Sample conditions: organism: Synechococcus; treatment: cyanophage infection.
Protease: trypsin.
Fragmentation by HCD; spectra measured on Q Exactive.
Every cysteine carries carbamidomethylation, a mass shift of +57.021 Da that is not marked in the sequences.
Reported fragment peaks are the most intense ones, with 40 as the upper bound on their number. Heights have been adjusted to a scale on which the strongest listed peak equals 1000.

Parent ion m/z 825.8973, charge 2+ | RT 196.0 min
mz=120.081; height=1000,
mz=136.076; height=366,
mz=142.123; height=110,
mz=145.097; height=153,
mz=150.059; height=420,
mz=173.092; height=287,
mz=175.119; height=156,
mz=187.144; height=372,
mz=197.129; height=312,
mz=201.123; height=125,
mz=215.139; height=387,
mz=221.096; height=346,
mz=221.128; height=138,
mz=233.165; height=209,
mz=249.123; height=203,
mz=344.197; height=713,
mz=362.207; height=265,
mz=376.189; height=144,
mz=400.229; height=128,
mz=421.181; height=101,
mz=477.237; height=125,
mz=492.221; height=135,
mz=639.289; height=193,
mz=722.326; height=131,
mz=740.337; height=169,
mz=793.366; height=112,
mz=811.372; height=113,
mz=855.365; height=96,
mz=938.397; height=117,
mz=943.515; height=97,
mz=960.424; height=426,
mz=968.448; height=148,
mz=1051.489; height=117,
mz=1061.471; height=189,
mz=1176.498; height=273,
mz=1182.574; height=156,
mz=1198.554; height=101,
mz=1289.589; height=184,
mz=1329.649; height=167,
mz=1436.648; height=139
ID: ITFLDTPGHEAFTAM 75%; LTFLDTPGHEAFTAM 25%
Precursor neutral mass: 1649.780 Da
Ion assignments, assuming the first:
immonium F: 120.081
internal TA-CO: 145.097
y1: 150.059
internal TA: 173.092
a2: 187.144
b2-H2O: 197.129
b2: 215.139
y2: 221.096
internal TF-CO: 221.128
internal TF: 249.123
b3-H2O: 344.197
b3: 362.207
internal FLD: 376.189
internal PGHE: 421.181
internal TFLD: 477.237
internal PGHEA: 492.221
internal PGHEAF: 639.289
y9: 960.424
y10: 1061.471
y11: 1176.498
b11: 1182.574
y12: 1289.589
b12: 1329.649
y13: 1436.648